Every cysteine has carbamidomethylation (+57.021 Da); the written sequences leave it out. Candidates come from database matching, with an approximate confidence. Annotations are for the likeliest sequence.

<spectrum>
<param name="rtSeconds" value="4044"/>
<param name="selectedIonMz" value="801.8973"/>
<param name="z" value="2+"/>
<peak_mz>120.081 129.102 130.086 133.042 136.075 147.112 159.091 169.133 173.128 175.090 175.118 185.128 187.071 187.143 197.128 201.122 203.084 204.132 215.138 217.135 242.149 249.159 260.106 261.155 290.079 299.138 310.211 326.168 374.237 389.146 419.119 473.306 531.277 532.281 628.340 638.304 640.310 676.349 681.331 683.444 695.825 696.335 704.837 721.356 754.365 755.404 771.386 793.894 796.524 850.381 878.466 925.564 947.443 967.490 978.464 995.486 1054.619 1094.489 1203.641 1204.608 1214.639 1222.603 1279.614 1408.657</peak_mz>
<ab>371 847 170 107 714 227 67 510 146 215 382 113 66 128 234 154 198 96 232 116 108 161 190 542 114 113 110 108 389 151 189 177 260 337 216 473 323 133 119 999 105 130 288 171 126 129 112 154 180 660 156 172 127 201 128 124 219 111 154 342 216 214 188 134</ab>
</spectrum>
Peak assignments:
y1: 147.11
y2: 204.13
y3: 261.16
y4: 374.24
y5: 473.31
y7: 683.44
y8: 796.52
y9: 925.56
y11: 1214.64
b2: 203.08
b3: 260.11
b4: 389.15
y1-H2O: 129.10
y1-NH3: 130.09
a2: 175.09
int. PIV: 310.21
int. ECE: 419.12
imm. C(cam): 133.04
Peptide call: MAGECEEIPIVIGGK 0.99
Mods: only the fixed ones
Calculated mass: 1601.7793 Da
Mass error: +0.5 ppm
Protein match: Multifunctional fusion protein (A0A7M7LJ07)
Residues: 61-75
Taxon: Nasonia vitripennis
Measured neutral mass: 1601.780 Da
Order not shown by the fragments: M1-A2, C5-E6, P9-I10

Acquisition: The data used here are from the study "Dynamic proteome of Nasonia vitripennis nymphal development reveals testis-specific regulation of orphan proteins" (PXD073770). Taxon: Nasonia vitripennis. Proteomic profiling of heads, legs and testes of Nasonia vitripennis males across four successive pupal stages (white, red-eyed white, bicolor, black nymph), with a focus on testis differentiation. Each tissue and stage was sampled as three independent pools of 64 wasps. Peptides were produced with trypsin as the protease. Instrument used: Q Exactive HF.